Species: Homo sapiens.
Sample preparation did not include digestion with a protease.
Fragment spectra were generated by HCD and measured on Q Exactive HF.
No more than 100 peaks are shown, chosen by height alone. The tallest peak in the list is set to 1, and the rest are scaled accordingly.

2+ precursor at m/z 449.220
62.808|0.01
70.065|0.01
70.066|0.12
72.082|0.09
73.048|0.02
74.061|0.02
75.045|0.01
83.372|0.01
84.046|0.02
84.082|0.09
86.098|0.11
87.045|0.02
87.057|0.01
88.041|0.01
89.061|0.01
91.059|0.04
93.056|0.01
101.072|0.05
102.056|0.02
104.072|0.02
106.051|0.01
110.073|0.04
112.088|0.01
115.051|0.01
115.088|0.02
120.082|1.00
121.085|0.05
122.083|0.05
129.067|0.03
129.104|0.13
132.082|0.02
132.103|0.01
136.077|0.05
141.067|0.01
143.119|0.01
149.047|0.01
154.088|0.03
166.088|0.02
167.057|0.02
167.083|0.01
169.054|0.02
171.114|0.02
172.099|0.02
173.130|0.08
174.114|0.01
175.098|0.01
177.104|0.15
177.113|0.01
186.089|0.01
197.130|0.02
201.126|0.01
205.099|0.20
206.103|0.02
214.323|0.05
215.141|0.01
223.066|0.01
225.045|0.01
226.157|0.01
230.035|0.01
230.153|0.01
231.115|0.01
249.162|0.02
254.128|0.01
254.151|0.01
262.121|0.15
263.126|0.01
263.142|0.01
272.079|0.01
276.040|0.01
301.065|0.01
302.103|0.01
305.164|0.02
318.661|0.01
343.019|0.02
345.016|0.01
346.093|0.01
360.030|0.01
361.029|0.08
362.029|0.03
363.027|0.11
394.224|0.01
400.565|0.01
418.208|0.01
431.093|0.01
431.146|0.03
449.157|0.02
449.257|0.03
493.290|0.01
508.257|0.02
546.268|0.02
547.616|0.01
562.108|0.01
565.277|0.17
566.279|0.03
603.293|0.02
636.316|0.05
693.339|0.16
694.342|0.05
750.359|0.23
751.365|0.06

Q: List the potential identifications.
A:
1. FGGAGGREF - secure

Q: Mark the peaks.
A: 84.046 E-H2O immonium | 87.057 internal GG-CO | 101.072 internal GA-CO | 102.056 E immonium | 112.088 R-NH3 immonium | 115.051 internal GG | 120.082 F immonium | 121.085 F immonium iso1 | 129.067 internal GA | 166.088 y1 | 177.104 a2 | 186.089 internal GGA | 205.099 b2 | 206.103 b2 iso1 | 262.121 b3 | 263.126 b3 iso1 | 318.661 y6++ | 508.257 y4 | 565.277 y5 | 566.279 y5 iso1 | 636.316 y6 | 693.339 y7 | 694.342 y7 iso1 | 750.359 y8 | 751.365 y8 iso1

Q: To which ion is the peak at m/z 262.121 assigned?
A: The ion b3 accounts for m/z 262.121: the first 3 residues (FGG), charge 1+.

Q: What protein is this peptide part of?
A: Kelch-like protein 11 (KLHL11, Q9NVR0), residues 100 to 108.

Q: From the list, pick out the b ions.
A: b2 and b3.